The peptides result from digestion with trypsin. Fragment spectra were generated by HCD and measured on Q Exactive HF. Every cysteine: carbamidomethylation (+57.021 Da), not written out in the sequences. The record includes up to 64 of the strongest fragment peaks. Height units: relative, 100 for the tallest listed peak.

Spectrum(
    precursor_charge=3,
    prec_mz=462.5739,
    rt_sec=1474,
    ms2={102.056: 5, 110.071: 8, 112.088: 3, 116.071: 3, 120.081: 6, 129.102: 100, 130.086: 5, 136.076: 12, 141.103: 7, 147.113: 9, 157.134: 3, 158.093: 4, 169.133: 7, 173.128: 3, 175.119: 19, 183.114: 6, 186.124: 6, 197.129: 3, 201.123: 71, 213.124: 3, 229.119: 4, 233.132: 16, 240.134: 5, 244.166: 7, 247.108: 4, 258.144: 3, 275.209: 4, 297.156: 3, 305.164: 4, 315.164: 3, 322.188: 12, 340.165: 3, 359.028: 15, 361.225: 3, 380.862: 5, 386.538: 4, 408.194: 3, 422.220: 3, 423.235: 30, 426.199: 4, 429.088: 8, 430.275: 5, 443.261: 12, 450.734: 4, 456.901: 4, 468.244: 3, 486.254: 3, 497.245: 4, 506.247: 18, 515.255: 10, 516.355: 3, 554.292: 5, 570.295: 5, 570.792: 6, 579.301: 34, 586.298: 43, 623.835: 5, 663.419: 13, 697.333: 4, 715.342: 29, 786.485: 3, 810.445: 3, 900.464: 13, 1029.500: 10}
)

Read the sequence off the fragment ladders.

The uncharged mass of the precursor at m/z 462.5739 (3+) is 1384.700 Da.

y series from the C-terminal end, starting value H2O + H+ (19.018):
y1 175.119: +156.101 = R
y2 322.188: +147.069 = F
y3 423.235: +101.047 = T
y4 586.298: +163.063 = Y
y5 715.342: +129.044 = E
y7 900.464: +185.122 = possibly G + K
y8 1029.500: +129.036 = E
Taking the last y ion from MH+ leaves 356.21 = residues left unassigned

Stepping through the b ions from the N-terminus, beginning from a proton (1.007):
b2 229.119: +228.112 = possibly D + L/I, or E + V, or M + P
b4 486.254: +257.135 = possibly A + W, or E + K, or R + T

b 229.119 plus y 1029.500 differs from the neutral mass plus two protons by 128.10 = K

That gives <228.112>KE<185.122>EYTFR; these steps do not settle the rest.

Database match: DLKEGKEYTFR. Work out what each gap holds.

DL accounts for the 228.112 gap (calc. 228.111).
GK accounts for the 185.122 gap (calc. 185.116).
Its calculated mass is 1384.699 Da, and the precursor gives 1384.700.

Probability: 0.99
Identified fragments: 201.123 = a2; 586.298 = y4; 579.301 = y9++; 423.235 = y3; 715.342 = y5; 175.119 = y1; 506.247 = y8-H2O++; 900.464 = y7; 322.188 = y2; 443.261 = internal-KEGK; 136.076 = immonium Y; 1029.500 = y8; 515.255 = y8++; 570.792 = y9-NH3++; 186.124 = internal-GK; 120.081 = immonium F; 240.134 = internal-KE-H2O; 102.056 = immonium E; 570.295 = y9-H2O++; 450.734 = y7++; 697.333 = y5-H2O; 229.119 = b2; 305.164 = y2-NH3; 386.538 = y9+++; 456.901 = parent-NH3+++; 158.093 = y1-NH3; 297.156 = internal-KEG-H2O; 486.254 = b4; 422.220 = y6++; 112.088 = immonium R-NH3; 258.144 = internal-KE; 468.244 = b4-H2O; 315.164 = internal-KEG